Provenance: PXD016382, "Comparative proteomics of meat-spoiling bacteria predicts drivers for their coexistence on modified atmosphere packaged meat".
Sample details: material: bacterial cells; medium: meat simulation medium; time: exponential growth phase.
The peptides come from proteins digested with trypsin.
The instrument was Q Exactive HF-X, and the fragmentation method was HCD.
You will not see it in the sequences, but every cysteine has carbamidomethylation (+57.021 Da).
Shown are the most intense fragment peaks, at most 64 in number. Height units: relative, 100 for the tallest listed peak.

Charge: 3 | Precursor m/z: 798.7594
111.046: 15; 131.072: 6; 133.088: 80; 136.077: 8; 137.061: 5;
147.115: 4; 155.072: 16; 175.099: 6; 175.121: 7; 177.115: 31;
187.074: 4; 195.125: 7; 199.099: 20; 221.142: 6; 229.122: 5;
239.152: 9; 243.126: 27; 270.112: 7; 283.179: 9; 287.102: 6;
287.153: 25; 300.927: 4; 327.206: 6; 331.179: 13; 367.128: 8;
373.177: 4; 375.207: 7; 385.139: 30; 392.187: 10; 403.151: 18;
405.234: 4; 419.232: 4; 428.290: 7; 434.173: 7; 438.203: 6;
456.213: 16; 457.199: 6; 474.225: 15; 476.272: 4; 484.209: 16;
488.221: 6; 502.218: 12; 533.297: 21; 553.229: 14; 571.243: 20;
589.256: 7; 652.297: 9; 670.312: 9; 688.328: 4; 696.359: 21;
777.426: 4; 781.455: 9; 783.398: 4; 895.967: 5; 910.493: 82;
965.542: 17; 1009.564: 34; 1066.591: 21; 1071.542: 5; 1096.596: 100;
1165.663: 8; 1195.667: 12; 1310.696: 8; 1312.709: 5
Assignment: IDYIVHQMALAGLEQHM[Oxidation]PLAK - moderate or IDYIVHQM[Oxidation]ALAGLEQHMPLAK - very low
The doubt is over which residue is modified.
Source protein: Aldehyde-alcohol dehydrogenase (CKN69_12380, A0A2R8A1J6)
Location: 42-62
Taxon: Carnobacterium divergens
Observed mass: 2393.256 Da
Ion assignments (best match):
147.115: y1
428.290: y4
895.967: y16^2
229.122: b2
392.187: b3
1071.542: b9
777.426: precursor-CH4SO^3
136.077: imm(Y)
Apparently also in the isolation window: EGTDVSVITYGAMVR, charge 2, m/z 799.41; its peaks: y1 175.121, b2 187.074, b4 403.151, y3 405.234, y4 476.272, b5 502.218, y5 533.297, b6 589.256, b7 688.328, y6 696.359, y8 910.493, y9 1009.564, y10 1096.596, y11 1195.667, y12 1310.696